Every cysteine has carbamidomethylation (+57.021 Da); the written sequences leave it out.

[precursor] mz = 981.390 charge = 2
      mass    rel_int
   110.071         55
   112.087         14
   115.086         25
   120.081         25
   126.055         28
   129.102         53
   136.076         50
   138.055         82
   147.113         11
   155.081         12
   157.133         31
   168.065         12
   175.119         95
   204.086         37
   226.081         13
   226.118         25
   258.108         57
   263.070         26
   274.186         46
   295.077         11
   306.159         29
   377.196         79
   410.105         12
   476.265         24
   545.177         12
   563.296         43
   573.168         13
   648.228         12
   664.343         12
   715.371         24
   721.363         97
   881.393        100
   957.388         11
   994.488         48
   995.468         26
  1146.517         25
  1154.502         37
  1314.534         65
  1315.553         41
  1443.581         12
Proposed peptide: AADM[Oxidation]NECCLCGTSVAMR
How sure: 0.99
Close rivals: n/a
Share of listed intensity explained: 51%; Bonds covered: 12 of 16; From protein: Placenta-specific gene 8 protein (PLAC8, Q9NZF1); Protein's organism: Homo sapiens; Measured neutral mass: 1960.765 Da; Stretches of unproven order: A1-D3, M4-N5, C8-L9
Fragment assignments: 175.119 -> y1 +R; 306.159 -> y2 +M; 377.196 -> y3 +A; 476.265 -> y4 +V; 563.296 -> y5 +S; 664.343 -> y6 +T; 721.363 -> y7 +G; 881.393 -> y8 +C; 1154.502 -> y10 +CL; 1314.534 -> y11 +C; 1443.581 -> y12 +E; 258.108 -> b3 +AAD; 648.228 -> b6 +M[Oxidation]NE; 115.086 -> a2; 263.070 -> internal DM[Oxidation]; 112.087 -> immonium R-NH3

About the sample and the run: In terms of species, the sample is from Homo sapiens. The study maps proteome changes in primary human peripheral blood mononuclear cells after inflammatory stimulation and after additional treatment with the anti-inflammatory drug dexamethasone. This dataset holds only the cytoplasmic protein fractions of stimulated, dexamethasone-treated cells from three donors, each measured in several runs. The experiment used HCD for fragmentation.